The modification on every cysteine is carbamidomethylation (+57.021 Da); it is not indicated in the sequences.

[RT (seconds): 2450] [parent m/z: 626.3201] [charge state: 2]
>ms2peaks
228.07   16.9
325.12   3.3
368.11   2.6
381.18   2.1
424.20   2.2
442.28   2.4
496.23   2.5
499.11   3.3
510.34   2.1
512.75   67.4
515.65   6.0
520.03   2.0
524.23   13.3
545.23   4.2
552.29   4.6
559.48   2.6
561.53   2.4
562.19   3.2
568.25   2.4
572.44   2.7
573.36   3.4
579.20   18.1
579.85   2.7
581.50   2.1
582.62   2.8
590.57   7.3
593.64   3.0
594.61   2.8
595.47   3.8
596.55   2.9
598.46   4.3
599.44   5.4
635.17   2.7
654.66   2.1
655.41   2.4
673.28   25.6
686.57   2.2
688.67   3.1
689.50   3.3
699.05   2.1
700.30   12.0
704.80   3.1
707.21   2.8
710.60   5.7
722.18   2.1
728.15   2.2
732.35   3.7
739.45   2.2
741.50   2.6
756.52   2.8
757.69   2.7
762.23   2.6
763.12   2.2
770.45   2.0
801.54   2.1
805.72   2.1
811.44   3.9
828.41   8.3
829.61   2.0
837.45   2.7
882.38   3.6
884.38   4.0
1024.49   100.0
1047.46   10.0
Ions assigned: y3 = 381.18, y4 = 496.23, y6 = 700.30, y7 = 828.41, y9 = 1024.49, y9^2 = 512.75, b2 = 228.07, b3 = 325.12, b4 = 424.20, b5 = 552.29, b7 = 756.52, y7-NH3 = 811.44, b7-NH3 = 739.45, a5 = 524.23
Likeliest peptide: AK(+27.99)PVQGFDYAK 80% / (+27.99)-AKPVQGFDYAK 5%
The site of the modification is ambiguous.

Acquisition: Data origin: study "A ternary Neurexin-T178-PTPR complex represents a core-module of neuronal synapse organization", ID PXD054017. Organisms in this study: Mus musculus and Rattus norvegicus. Experimental condition: material: brain membrane fraction; treatment: affinity purification with anti-NRX1A; method: Orbitrap Elite, CID top10. The enzyme used for digestion was trypsin. Fragmentation method: CID. The fragment scans are low resolution (about ±0.5 m/z).